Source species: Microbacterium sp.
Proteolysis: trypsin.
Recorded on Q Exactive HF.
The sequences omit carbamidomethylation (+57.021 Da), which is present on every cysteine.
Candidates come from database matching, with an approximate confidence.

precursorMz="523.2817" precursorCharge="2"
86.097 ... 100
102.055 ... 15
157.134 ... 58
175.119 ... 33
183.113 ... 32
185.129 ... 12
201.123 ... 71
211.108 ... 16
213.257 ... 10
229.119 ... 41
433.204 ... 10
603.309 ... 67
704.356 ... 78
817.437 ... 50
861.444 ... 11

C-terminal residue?
That is arginine (R).

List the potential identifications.
EVITGIEER, probability 99%

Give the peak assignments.
Imm-L/I 86.097, a1 102.055, y1 175.119, a2 201.123, b2-H2O 211.108, b2 229.119, y3 433.204, y5 603.309, y6 704.356, y7 817.437

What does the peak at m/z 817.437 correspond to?
m/z 817.437 = y7; the last 7 residues (ITGIEER), charge 1+.

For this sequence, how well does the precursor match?
We calculate m/z 523.2798, so the error is +3.5 ppm.

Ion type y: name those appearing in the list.
y1, y3, y5, y6 and y7.